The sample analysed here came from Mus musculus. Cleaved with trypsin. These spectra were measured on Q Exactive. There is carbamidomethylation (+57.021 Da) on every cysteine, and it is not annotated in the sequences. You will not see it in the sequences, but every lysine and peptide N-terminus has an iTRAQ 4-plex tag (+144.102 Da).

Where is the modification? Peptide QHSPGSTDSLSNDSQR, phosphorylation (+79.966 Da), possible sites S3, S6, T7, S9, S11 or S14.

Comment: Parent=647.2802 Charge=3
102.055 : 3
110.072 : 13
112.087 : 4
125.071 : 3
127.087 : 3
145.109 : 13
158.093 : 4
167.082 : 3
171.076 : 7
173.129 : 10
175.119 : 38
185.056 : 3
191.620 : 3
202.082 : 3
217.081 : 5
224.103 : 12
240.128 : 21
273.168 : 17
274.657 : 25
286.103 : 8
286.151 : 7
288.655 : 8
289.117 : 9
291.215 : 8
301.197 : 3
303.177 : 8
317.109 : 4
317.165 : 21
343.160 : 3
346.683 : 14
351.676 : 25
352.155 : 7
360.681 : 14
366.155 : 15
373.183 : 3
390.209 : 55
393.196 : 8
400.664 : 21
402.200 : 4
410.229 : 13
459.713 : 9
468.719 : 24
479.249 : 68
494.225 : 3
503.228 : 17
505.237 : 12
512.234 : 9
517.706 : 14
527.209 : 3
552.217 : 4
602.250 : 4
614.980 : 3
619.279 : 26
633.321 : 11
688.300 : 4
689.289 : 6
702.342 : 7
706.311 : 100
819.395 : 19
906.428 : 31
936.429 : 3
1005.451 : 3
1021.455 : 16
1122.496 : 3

S3, not S6, is consistent with b3 2+ at 289.117 and b5 2+ at 366.155. The assignment to S3 agrees with b3 2+ at 289.117, b5 2+ at 366.155 and y10 at 1122.496, while the assignment to T7 does not. ion(s): b5 2+ at 366.155, y8 at 906.428 and y9 at 1021.455 | fits: S3 | does not fit: S9. The site is S3, that is, QHS[Phospho]PGSTDSLSNDSQR.

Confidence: very high
Labelled peaks: immonium H at 110.072 | immonium R-NH3 at 112.087 | whole tag at 145.109 | y1-NH3 at 158.093 | y1 at 175.119 | internal SN at 202.082 | internal TD at 217.081 | b3-H3PO4 2+ at 240.128 | b1 at 273.168 | y2-NH3 at 286.151 | b4-H3PO4 2+ at 288.655 | b3 2+ at 289.117 | y2 at 303.177 | internal SND at 317.109 | b5-H3PO4 2+ at 317.165 | internal PGST at 343.160 | b6-H3PO4 2+ at 360.681 | b5 2+ at 366.155 | y3-NH3 at 373.183 | y3 at 390.209 | b2-NH3 at 393.196 | b6-H2O 2+ at 400.664 | internal SLSN at 402.200 | b2 at 410.229 | b8-H3PO4 2+ at 468.719 | b3-H3PO4 at 479.249 | y4 at 505.237 | b9-H3PO4 2+ at 512.234 | b8 2+ at 517.706 | b9-H2O 2+ at 552.217 | y5-NH3 at 602.250 | y5 at 619.279 | b5-H3PO4 at 633.321 | y6-H2O at 688.300 | y6-NH3 at 689.289 | y6 at 706.311 | y7 at 819.395 | y8 at 906.428 | b8-H3PO4 at 936.429 | y9 at 1021.455 | y10 at 1122.496